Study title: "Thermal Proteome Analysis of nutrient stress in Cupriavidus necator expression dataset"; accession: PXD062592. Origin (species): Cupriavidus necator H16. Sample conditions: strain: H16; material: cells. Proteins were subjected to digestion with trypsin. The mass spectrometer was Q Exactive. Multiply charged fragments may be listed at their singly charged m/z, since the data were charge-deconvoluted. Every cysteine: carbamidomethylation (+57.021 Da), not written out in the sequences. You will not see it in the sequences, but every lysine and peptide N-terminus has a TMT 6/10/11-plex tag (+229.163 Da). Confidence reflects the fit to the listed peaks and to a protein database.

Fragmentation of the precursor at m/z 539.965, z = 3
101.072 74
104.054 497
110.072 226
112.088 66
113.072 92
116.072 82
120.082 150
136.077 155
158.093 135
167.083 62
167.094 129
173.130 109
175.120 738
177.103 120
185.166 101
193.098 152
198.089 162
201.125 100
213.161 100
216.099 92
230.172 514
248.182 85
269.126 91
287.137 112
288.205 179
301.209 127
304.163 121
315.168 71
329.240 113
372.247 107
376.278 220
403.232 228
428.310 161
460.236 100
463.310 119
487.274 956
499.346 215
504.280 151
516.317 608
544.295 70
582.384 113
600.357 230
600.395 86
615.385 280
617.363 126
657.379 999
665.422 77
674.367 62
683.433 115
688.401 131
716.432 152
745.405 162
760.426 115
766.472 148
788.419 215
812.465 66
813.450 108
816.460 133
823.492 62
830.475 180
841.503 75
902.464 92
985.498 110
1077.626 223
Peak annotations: [(104.054, "imm(M)"), (112.088, "imm(R-NH3)"), (158.093, "y1-NH3"), (173.130, "internal-TV-CO"), (175.120, "y1"), (185.166, "internal-VL-CO"), (198.089, "internal-NT-H2O"), (201.125, "internal-TV"), (213.161, "internal-VL"), (216.099, "internal-NT"), (230.172, "whole tag"), (287.137, "y2-NH3"), (301.209, "b1"), (304.163, "y2"), (315.168, "internal-NTV"), (372.247, "b2"), (403.232, "y3"), (487.274, "b3"), (516.317, "y4"), (600.357, "b4"), (615.385, "y5"), (657.379, "b5"), (716.432, "y6"), (760.426, "a6"), (788.419, "b6"), (812.465, "y7-H2O"), (813.450, "y7-NH3"), (830.475, "y7"), (902.464, "b7"), (985.498, "b8-H2O")]
Peptide: AADLGMNTVLVER [0.99]
Molecular formula: C66[13C]4H121N18[15N]O22S; Calculated mass: 1616.8759 Da; Intensity explained: 64%; Cleavages seen: 12 of 12; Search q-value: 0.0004; Protein's organism: Cupriavidus necator